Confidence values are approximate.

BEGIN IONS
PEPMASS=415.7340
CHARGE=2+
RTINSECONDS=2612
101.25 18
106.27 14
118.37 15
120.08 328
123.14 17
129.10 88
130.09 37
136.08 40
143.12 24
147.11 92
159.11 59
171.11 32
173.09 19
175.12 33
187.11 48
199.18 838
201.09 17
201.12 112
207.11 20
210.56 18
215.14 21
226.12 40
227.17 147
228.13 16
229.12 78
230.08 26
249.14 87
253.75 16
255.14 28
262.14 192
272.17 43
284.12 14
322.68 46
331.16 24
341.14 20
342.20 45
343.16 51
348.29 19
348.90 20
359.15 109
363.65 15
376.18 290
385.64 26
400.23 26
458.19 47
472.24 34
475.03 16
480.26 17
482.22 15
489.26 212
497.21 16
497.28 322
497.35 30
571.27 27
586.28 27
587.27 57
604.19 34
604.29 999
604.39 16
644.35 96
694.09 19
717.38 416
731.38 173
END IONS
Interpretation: LLDINDK, probability 0.99
Mods: none | Chemical formula: C36H63N9O13 | Cleavages seen: 6 of 6 | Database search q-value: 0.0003 | Order taken from the database: none
Fragment assignments: 147.11 -> y1 | 262.14 -> y2 | 376.18 -> y3 | 489.26 -> y4 | 604.29 -> y5 | 717.38 -> y6 | 227.17 -> b2 | 342.20 -> b3 | 129.10 -> y1-H2O | 130.09 -> y1-NH3 | 359.15 -> y3-NH3 | 472.24 -> y4-NH3 | 586.28 -> y5-H2O | 587.27 -> y5-NH3 | 199.18 -> a2 | 201.12 -> LD-CO internal | 228.13 -> IN internal | 229.12 -> LD internal | 230.08 -> ND internal | 343.16 -> DIN internal | 458.19 -> DIND internal

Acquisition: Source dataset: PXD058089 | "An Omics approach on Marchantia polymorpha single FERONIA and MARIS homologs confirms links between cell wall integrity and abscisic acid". Organism of origin: Marchantia polymorpha. Sample details: run type: fraction series; material: thallus with rhizoids; pooled conditions: Tak-1, Tak-2, Mpfer-1, Mpmri-1; extract: strong cation exchange fractionation; fraction: SCX fraction 6. The enzyme used for digestion was trypsin. The instrument was Q Exactive Plus, and the fragmentation method was HCD.